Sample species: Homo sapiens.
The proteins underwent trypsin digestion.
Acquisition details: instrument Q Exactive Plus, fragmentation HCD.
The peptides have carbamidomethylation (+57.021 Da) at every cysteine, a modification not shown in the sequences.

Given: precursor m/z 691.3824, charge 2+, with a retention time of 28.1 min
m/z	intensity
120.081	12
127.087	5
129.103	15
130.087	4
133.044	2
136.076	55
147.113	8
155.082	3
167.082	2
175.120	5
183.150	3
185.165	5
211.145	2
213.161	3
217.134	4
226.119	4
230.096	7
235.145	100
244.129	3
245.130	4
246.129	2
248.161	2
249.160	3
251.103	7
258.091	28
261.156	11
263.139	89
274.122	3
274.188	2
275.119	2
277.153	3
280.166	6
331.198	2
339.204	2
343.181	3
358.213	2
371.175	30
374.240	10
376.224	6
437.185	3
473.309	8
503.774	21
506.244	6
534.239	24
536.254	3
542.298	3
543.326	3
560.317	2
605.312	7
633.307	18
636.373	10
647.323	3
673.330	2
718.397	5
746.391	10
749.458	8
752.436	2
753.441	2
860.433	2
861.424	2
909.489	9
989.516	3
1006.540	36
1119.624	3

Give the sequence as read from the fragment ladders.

Precursor record: m/z 691.3824 | charge 2+ | neutral mass 1380.750 Da.

y-ion ladder, read starting at the C-terminus, from H2O plus a proton (19.018):
y1 147.113: +128.095 = K
y2 261.156: +114.043 = N
y3 374.240: +113.084 = L/I
y4 473.309: +99.069 = V
y5 636.373: +163.064 = Y
y6 749.458: +113.085 = L/I
y7 909.489: +160.031 = C(+57.02)
y8 1006.540: +97.051 = P
y9 1119.624: +113.084 = L/I
Taking the last y ion from MH+ leaves 262.13 = perhaps V + Y (order unknown)

b ions: N-terminus first, starting mass one proton (1.007):
b2 263.139: +262.132 = perhaps V + Y (order unknown)
b3 376.224: +113.085 = L/I
b5 633.307: +257.083 = perhaps C(+57.02) + P, or E + Q (order unknown)
b6 746.391: +113.084 = L/I

From these steps alone: {262.132}LPCLYVLNK. Mass does not tell L from I, so L stands for either.

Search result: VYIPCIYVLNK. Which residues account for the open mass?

VY weighs 262.132, for the gap of 262.132.
Its calculated mass is 1380.748 Da, and the precursor gives 1380.750.

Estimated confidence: near certain, 99%
Fragment matches: y1 +K at 147.11; y2 +N at 261.16; y3 +L at 374.24; y4 +V at 473.31; y5 +Y at 636.37; y6 +I at 749.46; y7 +C at 909.49; y8 +P at 1006.54; y8^2+ at 503.77; y9 +I at 1119.62; y9^2+ at 560.32; b2 +VY at 263.14; b3 +I at 376.22; b5 +PC at 633.31; b6 +I at 746.39; y1-H2O at 129.10; y1-NH3 at 130.09; y2-NH3 at 244.13; y8-NH3 at 989.52; b2-H2O at 245.13; b3-H2O at 358.21; a2 at 235.15; a5 at 605.31; a6 at 718.40; int IP-CO at 183.15; int VL-CO at 185.17; int IP at 211.15; int VL at 213.16; int PC-CO at 230.10; int CI-CO at 246.13; int YI-CO at 249.16; int PC at 258.09; int CI at 274.12; int YI at 277.15; int IPC at 371.18; int CIY at 437.19; int YIPC at 534.24; int CIYV at 536.25; C(cam) immonium at 133.04; Y immonium at 136.08